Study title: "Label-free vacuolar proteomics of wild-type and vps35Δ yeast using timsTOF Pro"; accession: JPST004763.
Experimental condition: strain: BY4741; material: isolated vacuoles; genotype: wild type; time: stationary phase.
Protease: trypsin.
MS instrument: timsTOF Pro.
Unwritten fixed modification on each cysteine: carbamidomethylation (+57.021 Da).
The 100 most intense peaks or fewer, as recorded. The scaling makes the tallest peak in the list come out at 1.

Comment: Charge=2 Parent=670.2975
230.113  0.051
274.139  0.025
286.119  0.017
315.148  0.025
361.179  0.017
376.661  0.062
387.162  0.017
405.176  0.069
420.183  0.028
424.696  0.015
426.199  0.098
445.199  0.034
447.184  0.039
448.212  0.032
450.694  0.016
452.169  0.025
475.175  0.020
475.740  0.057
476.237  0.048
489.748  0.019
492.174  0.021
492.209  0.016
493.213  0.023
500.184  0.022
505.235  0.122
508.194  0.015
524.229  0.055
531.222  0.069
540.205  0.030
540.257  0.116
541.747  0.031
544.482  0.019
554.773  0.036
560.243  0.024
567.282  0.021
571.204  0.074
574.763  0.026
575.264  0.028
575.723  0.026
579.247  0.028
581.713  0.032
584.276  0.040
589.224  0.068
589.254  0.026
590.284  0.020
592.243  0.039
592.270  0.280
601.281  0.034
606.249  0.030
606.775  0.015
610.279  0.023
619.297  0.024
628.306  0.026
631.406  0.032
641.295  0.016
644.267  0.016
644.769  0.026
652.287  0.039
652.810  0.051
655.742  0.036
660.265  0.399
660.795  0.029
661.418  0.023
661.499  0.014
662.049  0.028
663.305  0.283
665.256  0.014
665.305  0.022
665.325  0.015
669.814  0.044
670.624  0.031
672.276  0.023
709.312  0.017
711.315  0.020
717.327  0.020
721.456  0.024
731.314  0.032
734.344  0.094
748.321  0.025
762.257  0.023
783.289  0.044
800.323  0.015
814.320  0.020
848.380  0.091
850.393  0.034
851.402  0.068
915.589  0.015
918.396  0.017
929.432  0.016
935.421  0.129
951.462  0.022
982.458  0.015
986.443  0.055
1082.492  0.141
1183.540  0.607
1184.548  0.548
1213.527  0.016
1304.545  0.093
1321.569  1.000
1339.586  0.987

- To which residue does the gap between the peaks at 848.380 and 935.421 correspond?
  The gap equals 87.041 and corresponds to serine (S), which has a residue mass of 87.032.

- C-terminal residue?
  R, arginine.

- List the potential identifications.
  QEFSNAASGSGER
Reliability: high
Other candidates: none

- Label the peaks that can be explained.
  230.113 [a2], 361.179 [y3], 387.162 [b3-H2O], 405.176 [b3], 424.696 [y9 2+], 448.212 [y4], 475.175 [b4-NH3], 492.209 [b4], 505.235 [y5], 541.747 [y11 2+], 589.224 [b5-NH3], 592.270 [y6], 606.249 [b5], 660.265 [b6-NH3], 663.305 [y7], 717.327 [y8-NH3], 731.314 [b7-NH3], 734.344 [y8], 748.321 [b7], 848.380 [y9], 918.396 [y10-NH3], 935.421 [y10], 1082.492 [y11], 1339.586 [p]